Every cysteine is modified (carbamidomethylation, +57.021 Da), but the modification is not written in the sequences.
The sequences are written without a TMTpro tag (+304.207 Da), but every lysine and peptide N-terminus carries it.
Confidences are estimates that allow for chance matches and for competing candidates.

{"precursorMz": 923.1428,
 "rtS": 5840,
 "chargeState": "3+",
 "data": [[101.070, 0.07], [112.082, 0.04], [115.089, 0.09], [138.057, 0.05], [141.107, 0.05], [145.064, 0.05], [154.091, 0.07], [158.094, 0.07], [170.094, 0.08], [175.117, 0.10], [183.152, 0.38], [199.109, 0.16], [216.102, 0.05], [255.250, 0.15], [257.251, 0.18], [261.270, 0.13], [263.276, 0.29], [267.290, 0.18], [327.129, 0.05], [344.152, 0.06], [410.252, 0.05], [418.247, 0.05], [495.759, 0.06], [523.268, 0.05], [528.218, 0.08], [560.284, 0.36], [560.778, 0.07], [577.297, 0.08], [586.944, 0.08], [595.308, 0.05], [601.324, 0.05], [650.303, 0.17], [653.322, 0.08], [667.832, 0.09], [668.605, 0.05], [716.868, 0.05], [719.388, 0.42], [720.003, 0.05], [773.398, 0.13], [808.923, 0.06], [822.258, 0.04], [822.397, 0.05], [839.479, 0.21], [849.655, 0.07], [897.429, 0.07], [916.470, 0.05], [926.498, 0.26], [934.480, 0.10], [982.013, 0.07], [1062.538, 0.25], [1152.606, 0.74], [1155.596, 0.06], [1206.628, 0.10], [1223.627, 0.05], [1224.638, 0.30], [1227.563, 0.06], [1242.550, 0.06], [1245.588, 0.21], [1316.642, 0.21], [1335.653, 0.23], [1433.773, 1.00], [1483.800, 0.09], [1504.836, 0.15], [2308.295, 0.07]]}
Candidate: EEGVSQQGSGAPLAPESPGGPISGVR
Certainty: probable
Competing matches: none
Modified residues: only the fixed ones | Chemical formula: C111[13C]7H192N32[15N]2O42 | Calculated monoisotopic mass: 2766.4109 Da | Error: -1.6 ppm | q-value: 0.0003 | Measured neutral mass: 2766.407 Da | Residues whose order the peaks leave open: E1-V4, S5-Q6, G8-G10, P12-L13, P15-E16, P18-I22, S23-V25
Peak identities: y_1 (175.12), y_4 (418.25), y_9 (839.48), y_10 (926.50), y_12 (1152.61), y_13 (1223.63), y_15 (1433.77), y_16 (1504.84), b_4 (719.39), b_6 (934.48), b_7 (1062.54), y_1-NH3 (158.09), y_13-NH3 (1206.63), b_6-H2O (916.47), b_10-H2O (1245.59), b_11-H2O (1316.64), internal PLAPES (595.31), Imm-Q (101.07)

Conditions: The biological material was derived from Cricetulus griseus. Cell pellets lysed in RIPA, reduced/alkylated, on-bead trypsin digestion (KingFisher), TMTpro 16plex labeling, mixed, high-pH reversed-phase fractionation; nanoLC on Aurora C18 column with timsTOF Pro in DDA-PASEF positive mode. Sample details: run type: fraction series; strain: CHO-K1 GS; material: cells; extract: tryptic peptides, high pH reversed-phase fraction; fraction: fraction 1. Protease used: trypsin. Tandem mass spectra were obtained on timsTOF Pro.